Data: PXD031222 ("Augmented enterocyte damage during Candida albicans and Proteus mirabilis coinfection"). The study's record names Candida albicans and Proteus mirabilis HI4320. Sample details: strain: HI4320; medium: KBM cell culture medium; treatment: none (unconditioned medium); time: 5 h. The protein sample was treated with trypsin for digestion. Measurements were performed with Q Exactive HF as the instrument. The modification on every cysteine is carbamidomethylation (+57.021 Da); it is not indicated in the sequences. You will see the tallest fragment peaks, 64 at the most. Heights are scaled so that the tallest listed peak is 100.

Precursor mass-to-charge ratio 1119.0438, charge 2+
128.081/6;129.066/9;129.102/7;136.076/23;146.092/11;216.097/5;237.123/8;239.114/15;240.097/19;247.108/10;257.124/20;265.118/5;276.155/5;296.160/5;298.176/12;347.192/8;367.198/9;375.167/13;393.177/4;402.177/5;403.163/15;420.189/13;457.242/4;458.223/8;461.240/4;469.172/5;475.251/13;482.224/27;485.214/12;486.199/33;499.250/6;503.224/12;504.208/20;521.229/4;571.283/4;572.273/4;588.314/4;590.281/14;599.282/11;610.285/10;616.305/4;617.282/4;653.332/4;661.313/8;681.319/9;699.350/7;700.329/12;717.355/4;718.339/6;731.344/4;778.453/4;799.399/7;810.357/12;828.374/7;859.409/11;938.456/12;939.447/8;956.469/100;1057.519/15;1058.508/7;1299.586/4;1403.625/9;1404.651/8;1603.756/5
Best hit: QQYTLTVSQMTPPTADQAEK
Estimated confidence: almost certain
Modified residues: none | Chemical formula: C95H153N25O35S | Calculated monoisotopic mass: 2236.0682 Da | Precursor error: +2.2 ppm | Cleavages seen: 13 of 19 | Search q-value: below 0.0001 | Protein: Aminopeptidase N (pepN, B4EVC1) | Protein positions: 459-478 | Organism: Proteus mirabilis | Order taken from the database: T6-V7, S8-M10, P13-T14, E19-K20
Annotation: 276.155: y2 +EK; 347.192: y3 +A; 475.251: y4 +Q; 590.281: y5 +D; 661.313: y6 +A; 859.409: y8 +PT; 956.469: y9 +P; 1057.519: y10 +T; 1403.625: y13 +SQM; 1603.756: y15 +TV; 257.124: b2 +QQ; 420.189: b3 +Y; 521.229: b4 +T; 129.102: y1-H2O; 457.242: y4-H2O; 458.223: y4-NH3; 572.273: y5-H2O; 938.456: y9-H2O; 939.447: y9-NH3; 1299.586: y12-NH3; 239.114: b2-H2O; 240.097: b2-NH3; 402.177: b3-H2O; 403.163: b3-NH3; 503.224: b4-H2O; 504.208: b4-NH3; 616.305: b5-H2O; 617.282: b5-NH3; 717.355: b6-H2O; 718.339: b6-NH3; 216.097: int. SQ; 237.123: int. YT-CO; 247.108: int. YT-H2O; 265.118: int. YT; 296.160: int. TPP; 367.198: int. PPTA; 375.167: int. QYT-H2O; 393.177: int. QYT; 482.224: int. PPTAD; 610.285: int. PPTADQ; 136.076: imm Y